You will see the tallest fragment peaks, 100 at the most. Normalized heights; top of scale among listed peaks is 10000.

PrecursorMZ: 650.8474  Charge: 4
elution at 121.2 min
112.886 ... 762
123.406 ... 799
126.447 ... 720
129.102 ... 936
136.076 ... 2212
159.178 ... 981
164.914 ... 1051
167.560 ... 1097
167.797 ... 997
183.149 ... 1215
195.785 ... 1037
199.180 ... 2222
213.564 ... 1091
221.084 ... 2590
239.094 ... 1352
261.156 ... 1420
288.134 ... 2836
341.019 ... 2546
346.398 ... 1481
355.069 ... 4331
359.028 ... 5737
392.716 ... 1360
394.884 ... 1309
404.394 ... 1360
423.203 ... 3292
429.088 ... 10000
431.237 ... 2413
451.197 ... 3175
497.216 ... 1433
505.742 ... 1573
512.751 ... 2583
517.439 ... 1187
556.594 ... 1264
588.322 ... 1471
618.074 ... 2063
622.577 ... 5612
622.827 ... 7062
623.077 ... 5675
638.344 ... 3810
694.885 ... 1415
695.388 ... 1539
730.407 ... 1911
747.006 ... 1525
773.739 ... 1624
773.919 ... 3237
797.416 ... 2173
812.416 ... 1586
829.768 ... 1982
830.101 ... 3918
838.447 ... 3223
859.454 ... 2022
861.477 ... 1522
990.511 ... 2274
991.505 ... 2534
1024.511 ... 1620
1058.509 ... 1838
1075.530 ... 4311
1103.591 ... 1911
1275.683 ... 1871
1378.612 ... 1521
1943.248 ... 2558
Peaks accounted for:
129.10 y1-H2O+
183.15 a2+
431.24 y8++
622.58 y24++++
622.83 y24++++ 13C
623.08 y24++++ 13C2
638.34 y12++
694.89 y13++
695.39 y13++ 13C
730.41 y14++
773.74 y22+++
773.92 y15++
797.42 y23+++
812.42 b8+
829.77 y24+++
830.10 y24+++ 13C
838.45 y16++
861.48 y8+
990.51 y9+
1103.59 y10+
1275.68 y12+
Leading candidate: LPADDKTAIESALTALETALKGEDK [0.99]
Modified residues: none
Calculated mass: 2599.3592 Da
Error: +0.5 ppm
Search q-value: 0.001
Order not shown by the fragments: D4-A8, T14-A15, T18-K25

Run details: The proteins underwent trypsin digestion. The instrument in this experiment was Orbitrap Fusion Lumos.